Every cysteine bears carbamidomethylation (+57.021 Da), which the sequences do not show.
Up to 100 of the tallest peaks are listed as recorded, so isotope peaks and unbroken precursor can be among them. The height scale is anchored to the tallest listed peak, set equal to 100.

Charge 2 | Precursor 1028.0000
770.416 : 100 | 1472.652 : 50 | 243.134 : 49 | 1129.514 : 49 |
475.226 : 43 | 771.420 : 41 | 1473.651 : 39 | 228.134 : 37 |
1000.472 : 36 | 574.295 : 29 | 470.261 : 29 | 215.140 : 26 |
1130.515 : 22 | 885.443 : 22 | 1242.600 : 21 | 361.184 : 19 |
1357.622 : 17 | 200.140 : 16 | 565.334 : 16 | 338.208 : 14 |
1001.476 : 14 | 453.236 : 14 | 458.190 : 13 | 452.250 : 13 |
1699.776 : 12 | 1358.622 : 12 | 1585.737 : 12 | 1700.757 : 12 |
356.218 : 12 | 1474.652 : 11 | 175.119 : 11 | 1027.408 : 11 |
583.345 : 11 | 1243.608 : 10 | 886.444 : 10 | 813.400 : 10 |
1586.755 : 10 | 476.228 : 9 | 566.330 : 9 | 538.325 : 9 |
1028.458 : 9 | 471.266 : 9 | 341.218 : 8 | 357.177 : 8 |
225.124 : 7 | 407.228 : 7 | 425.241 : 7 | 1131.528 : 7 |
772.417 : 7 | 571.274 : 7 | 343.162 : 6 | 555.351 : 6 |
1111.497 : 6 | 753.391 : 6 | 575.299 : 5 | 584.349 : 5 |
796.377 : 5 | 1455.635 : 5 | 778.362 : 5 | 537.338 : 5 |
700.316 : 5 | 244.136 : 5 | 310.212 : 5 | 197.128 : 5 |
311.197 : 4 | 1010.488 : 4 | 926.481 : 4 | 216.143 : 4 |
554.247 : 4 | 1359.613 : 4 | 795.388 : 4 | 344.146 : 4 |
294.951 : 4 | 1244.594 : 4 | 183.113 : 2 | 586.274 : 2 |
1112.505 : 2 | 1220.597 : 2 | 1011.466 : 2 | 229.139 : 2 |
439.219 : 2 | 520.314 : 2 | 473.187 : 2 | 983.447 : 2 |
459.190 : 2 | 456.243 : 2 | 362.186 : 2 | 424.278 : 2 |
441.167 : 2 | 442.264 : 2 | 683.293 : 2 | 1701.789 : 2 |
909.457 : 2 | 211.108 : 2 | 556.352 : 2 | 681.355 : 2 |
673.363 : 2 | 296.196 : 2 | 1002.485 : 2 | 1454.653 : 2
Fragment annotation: [(175.119, "y_1 +R"), (361.184, "y_3 +GE"), (475.226, "y_4 +N"), (574.295, "y_5 +V"), (673.363, "y_6 +V"), (770.416, "y_7 +P"), (885.443, "y_8 +D"), (1000.472, "y_9 +D"), (1129.514, "y_10 +E"), (1242.600, "y_11 +L"), (1357.622, "y_12 +D"), (1472.652, "y_13 +D"), (1585.737, "y_14 +I"), (1699.776, "y_15 +N"), (243.134, "b_2 +EL"), (356.218, "b_3 +I"), (470.261, "b_4 +N"), (583.345, "b_5 +I"), (813.400, "b_7 +DD"), (926.481, "b_8 +L"), (753.391, "y_7-NH3"), (983.447, "y_9-NH3"), (1111.497, "y_10-H2O"), (1454.653, "y_13-H2O"), (1455.635, "y_13-NH3"), (225.124, "b_2-H2O"), (338.208, "b_3-H2O"), (452.250, "b_4-H2O"), (453.236, "b_4-NH3"), (565.334, "b_5-H2O"), (795.388, "b_7-H2O"), (796.377, "b_7-NH3"), (909.457, "b_8-NH3"), (215.140, "a_2"), (442.264, "a_4"), (555.351, "a_5"), (197.128, "int. PV"), (200.140, "int. IN-CO"), (228.134, "int. IN"), (296.196, "int. PVV"), (341.218, "int. LIN"), (343.162, "int. NID"), (344.146, "int. IDD"), (456.243, "int. INID"), (458.190, "int. NIDD"), (473.187, "int. DDLE"), (216.143, "a_2 isotope"), (229.139, "int. IN isotope"), (244.136, "b_2 isotope"), (362.186, "y_3 isotope"), (459.190, "int. NIDD isotope"), (471.266, "b_4 isotope"), (476.228, "y_4 isotope"), (556.352, "a_5 isotope"), (575.299, "y_5 isotope"), (584.349, "b_5 isotope"), (771.420, "y_7 isotope"), (772.417, "y_7 2nd isotope"), (886.444, "y_8 isotope"), (1001.476, "y_9 isotope"), (1002.485, "y_9 2nd isotope"), (1112.505, "y_10-H2O isotope"), (1130.515, "y_10 isotope"), (1243.608, "y_11 isotope"), (1358.622, "y_12 isotope"), (1473.651, "y_13 isotope"), (1474.652, "y_13 2nd isotope")]
Proposed peptide: ELINIDDLEDDPVVNGER
Confidence: firm
PTMs: none
Elemental formula: C86H139N23O35
Theoretical neutral mass: 2053.9804 Da
Precursor mass error: +2.5 ppm
Backbone bonds with an ion: 15 of 17
Protein: Ribosome quality control complex subunit TCF25 (TCF25, Q9BQ70)
Protein positions: 63-80
Taxon: Homo sapiens
Neutral mass: 2053.985 Da
Order taken from the database: E1-L2, G16-E17

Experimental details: The sample was sourced from Homo sapiens. Frag. method: HCD.